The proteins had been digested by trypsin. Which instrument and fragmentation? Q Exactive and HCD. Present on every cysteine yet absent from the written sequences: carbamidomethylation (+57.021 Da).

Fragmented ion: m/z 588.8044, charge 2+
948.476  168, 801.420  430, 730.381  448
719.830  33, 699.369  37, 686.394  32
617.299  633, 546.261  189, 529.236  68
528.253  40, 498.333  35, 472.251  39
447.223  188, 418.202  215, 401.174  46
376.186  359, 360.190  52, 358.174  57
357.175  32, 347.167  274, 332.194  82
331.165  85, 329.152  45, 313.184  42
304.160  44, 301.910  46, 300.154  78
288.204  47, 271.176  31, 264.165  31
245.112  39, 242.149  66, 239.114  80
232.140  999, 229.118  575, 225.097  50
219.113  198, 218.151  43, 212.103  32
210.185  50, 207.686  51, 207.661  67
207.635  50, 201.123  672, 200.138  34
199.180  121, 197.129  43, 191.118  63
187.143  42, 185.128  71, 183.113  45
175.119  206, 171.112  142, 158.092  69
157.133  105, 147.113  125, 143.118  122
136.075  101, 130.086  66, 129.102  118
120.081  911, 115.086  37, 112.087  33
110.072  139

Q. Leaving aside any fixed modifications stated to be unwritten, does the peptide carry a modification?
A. No, nothing to report.

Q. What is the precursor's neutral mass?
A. Mass (neutral) 1175.594 Da, computed as (m/z − 1.00728) × 2.

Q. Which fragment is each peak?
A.
y1 +R 175.12
y2 +G 232.14
y3 +D 347.17
y4 +A 418.20
y5 +Q 546.26
y6 +A 617.30
y7 +L 730.38
y8 +A 801.42
b2 +DL 229.12
b3 +F 376.19
b4 +A 447.22
y1-NH3 158.09
y4-NH3 401.17
y5-H2O 528.25
y5-NH3 529.24
b3-H2O 358.17
a2 201.12
internal AL-CO 157.13
internal AL 185.13
internal FA-CO 191.12
internal FA 219.11
internal LAQ 313.18
internal LFA 332.19
Imm-R-NH3 112.09
Imm-F 120.08

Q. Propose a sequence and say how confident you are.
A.
#1 DLFALAQADGR [0.99]

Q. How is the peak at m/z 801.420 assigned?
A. Ion y8 is the peak at m/z 801.420: the last 8 residues (ALAQADGR), charge 1+.

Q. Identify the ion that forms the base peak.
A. Assignment for m/z 232.140: y2, i.e. the last 2 residues (GR), charge 1+.

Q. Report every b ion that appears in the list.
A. b2, b3 and b4.

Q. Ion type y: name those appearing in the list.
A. y1, y2, y3, y4, y5, y6, y7 and y8.